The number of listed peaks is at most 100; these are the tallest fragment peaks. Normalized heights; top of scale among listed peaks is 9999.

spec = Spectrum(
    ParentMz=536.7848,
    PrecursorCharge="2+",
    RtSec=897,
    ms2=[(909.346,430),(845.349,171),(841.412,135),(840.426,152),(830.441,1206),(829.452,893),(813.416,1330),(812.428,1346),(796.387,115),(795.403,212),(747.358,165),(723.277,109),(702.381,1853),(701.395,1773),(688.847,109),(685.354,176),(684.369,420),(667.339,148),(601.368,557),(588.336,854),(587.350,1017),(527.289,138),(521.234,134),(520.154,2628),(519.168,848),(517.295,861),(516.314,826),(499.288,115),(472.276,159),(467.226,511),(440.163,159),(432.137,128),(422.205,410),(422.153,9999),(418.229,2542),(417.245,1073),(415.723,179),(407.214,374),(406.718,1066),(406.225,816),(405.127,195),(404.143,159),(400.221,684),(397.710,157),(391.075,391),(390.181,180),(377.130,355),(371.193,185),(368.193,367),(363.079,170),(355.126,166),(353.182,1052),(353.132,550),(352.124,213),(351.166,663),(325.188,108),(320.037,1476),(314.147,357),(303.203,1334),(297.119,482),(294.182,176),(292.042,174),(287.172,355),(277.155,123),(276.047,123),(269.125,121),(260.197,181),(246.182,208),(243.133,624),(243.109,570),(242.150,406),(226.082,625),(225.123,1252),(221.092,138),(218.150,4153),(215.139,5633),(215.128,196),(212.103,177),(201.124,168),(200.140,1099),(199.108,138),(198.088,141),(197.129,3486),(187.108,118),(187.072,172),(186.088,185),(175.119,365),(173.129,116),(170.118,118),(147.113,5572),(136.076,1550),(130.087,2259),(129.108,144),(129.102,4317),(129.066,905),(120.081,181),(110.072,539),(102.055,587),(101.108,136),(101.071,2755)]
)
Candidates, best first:
1) EIQNAVN[Deamidated]GVK, 0.95
Mods: deamidation on N7; Calculated monoisotopic mass: 1071.5560 Da; Mass error: -0.9 ppm; Share of listed intensity explained: 43%; Source protein: Clusterin (CLU, P10909); Location: 45-54; Organism: Homo sapiens
Ions assigned:
imm. Q	101.071
imm. K	101.108
a(1)	102.055
y(1)-H2O	129.102
y(1)-NH3	130.087
y(1)	147.113
a(2)	215.139
b(2)-H2O	225.123
b(2)	243.133
y(2)	246.182
y(3)	303.203
internal-QNA	314.147
b(3)-H2O	353.182
b(3)	371.193
y(4)-H2O	400.221
y(8)-NH3++	407.214
y(8)++	415.723
y(4)	418.229
b(4)-H2O	467.226
y(5)	517.295
y(6)	588.336
y(7)-NH3	685.354
y(7)	702.381
y(8)-NH3	813.416
y(8)	830.441

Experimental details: Species sampled: Homo sapiens. Recorded for this sample: material: blood plasma; clinical group: obesity; extract: undepleted plasma digest. The digesting enzyme was trypsin. Precursors were fragmented using HCD.